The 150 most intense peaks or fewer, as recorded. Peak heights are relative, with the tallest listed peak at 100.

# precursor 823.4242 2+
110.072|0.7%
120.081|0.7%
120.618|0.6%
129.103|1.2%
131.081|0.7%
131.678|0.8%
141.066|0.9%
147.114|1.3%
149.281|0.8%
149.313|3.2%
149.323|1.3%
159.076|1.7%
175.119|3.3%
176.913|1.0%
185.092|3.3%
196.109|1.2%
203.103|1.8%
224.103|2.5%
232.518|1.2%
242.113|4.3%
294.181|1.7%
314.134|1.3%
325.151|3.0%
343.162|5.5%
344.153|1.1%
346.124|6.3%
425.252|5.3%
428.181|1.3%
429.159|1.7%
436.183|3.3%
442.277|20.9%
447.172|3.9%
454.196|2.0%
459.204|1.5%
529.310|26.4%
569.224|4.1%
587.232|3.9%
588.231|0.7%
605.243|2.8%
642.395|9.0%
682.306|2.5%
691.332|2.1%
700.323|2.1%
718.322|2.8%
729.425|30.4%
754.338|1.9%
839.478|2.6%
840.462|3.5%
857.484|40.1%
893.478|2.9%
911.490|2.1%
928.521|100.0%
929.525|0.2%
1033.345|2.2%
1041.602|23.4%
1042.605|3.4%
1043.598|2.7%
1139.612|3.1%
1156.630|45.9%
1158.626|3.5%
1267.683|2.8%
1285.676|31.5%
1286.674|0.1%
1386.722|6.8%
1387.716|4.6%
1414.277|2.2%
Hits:
  GTTTEDIAQSISPGLR | 0.99
Molecular formula: C68H116N20O27; Calculated mass: 1644.8319 Da; Precursor mass error: +1.2 ppm; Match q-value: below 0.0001; Protein match: Threonine--tRNA ligase (thrS, P67584); Taxon: Staphylococcus aureus; Order not shown by the fragments: G1-T2, P13-L15
Interpreted peaks: 131.081 = a2 | 141.066 = b2-H2O | 159.076 = b2 | 175.119 = y1 | 185.092 = int(SP) | 203.103 = int(TT) | 242.113 = b3-H2O | 343.162 = b4-H2O | 346.124 = int(TED) | 425.252 = y4-NH3 | 442.277 = y4 | 447.172 = int(TTED) | 529.310 = y5 | 587.232 = b6-H2O | 588.231 = b6-H2O 13C | 605.243 = b6 | 642.395 = y6 | 718.322 = b7 | 729.425 = y7 | 839.478 = y8-H2O | 840.462 = y8-NH3 | 857.484 = y8 | 911.490 = y9-NH3 | 928.521 = y9 | 929.525 = y9 13C | 1041.602 = y10 | 1042.605 = y10 13C | 1139.612 = y11-NH3 | 1156.630 = y11 | 1285.676 = y12 | 1286.674 = y12 13C | 1386.722 = y13 | 1387.716 = y13 13C

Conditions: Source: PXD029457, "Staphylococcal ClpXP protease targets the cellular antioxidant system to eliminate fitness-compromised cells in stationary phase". Derived from Staphylococcus aureus. Digestion enzyme: trypsin. The instrument used was Orbitrap Fusion Lumos.